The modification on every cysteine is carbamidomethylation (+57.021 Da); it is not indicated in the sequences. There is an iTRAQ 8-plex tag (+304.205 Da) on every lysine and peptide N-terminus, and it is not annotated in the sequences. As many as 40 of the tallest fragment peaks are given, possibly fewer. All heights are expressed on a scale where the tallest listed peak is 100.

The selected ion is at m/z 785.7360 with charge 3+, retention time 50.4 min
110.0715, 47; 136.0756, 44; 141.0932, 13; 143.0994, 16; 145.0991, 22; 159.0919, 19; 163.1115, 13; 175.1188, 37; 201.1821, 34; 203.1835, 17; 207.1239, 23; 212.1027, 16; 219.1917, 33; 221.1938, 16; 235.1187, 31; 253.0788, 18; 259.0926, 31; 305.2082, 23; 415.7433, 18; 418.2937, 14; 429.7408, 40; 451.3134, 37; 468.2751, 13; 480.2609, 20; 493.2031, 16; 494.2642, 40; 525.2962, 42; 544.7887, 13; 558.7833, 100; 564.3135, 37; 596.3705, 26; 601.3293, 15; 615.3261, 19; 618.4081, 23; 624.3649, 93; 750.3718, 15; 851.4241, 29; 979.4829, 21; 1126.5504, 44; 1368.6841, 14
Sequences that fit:
1. YGVPHEEIFQTADLFER (confident)
Modifications: only the fixed ones
Theoretical neutral mass: 2354.1850 Da
Error: +0.5 ppm
Explained intensity: 67%
Backbone bonds with an ion: 12 of 16
From protein: Putative muscle-specific protein 20 (C7M84_006893, A0A423TDK5)
Protein positions: 133-149
Taxon: Penaeus vannamei
Order not shown by the fragments: P4-H5, A12-D13, L14-E16
Peak annotations: 110.0715 H immonium, 136.0756 Y immonium, 175.1188 y1, 207.1239 int. PH-CO, 235.1187 int. PH, 259.0926 int. EE, 429.7408 b5^2, 468.2751 b1, 493.2031 int. PHEE, 494.2642 b6^2, 525.2962 b2, 558.7833 b7^2, 564.3135 y4, 596.3705 a3, 615.3261 b8^2, 624.3649 b3, 750.3718 y6, 851.4241 y7, 979.4829 y8, 1126.5504 y9, 1368.6841 y11

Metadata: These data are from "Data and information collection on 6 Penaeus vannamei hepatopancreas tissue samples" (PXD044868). The analysed material came from Penaeus vannamei. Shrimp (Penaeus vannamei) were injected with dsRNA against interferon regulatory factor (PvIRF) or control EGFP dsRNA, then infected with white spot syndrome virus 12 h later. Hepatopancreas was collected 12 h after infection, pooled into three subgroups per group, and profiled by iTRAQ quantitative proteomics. The sample: material: hepatopancreas; treatment: white spot syndrome virus infection; time: 12 h post infection. enzyme=trypsin. Mass spectrometer used: Q Exactive HF.